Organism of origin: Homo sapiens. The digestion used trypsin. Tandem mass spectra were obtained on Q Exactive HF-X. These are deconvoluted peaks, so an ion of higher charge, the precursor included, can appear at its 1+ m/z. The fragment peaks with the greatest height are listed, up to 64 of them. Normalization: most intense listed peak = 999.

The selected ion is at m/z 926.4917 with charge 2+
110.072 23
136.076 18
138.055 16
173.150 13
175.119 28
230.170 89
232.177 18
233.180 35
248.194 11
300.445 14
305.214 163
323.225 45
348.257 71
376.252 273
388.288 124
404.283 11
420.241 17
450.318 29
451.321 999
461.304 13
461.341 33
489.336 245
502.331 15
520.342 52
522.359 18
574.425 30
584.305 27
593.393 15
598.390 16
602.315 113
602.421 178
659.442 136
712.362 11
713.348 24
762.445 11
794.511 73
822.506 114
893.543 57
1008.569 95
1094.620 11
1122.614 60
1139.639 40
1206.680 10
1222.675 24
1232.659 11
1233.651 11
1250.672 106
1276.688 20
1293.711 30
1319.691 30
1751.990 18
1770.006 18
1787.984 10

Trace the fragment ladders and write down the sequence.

Precursor record: m/z 926.4917 | charge 2+ | neutral mass 1850.969 Da.

We read the b series from the N-terminus, starting from a proton (1.007):
b1 376.252: +375.245 = A with the terminal +304.21
b2 489.336: +113.084 = L/I
b3 602.421: +113.085 = L/I
b4 659.442: +57.021 = G
b5 822.506: +163.064 = Y
b6 893.543: +71.037 = A
b7 1008.569: +115.026 = D
b8 1122.614: +114.045 = N
b9 1250.672: +128.058 = Q
MH+ - H2O - last b ion: 583.29 = a gap (residues unknown)

Partial sequence: [TMTpro]-ALLGYADNQ[583.29 Da]. L = Leu or Ile.

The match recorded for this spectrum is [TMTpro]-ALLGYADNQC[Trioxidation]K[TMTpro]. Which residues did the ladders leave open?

583.29: C[Trioxidation]K[TMTpro], 583.296 by calculation
The whole peptide comes to 1850.969 Da, against 1850.969 measured.

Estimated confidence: high
Interpreted peaks: 136.076 (immonium Y) | 305.214 (cleaved tag) | 348.257 (a(1)) | 376.252 (b(1)) | 451.321 (y(1)) | 461.341 (a(2)) | 489.336 (b(2)) | 574.425 (a(3)) | 584.305 (y(2)-H2O) | 602.315 (y(2)) | 602.421 (b(3)) | 659.442 (b(4)) | 712.362 (y(3)-H2O) | 713.348 (y(3)-NH3) | 794.511 (a(5)) | 822.506 (b(5)) | 893.543 (b(6)) | 1008.569 (b(7)) | 1094.620 (a(8)) | 1122.614 (b(8)) | 1222.675 (a(9)) | 1232.659 (b(9)-H2O) | 1233.651 (b(9)-NH3) | 1250.672 (b(9))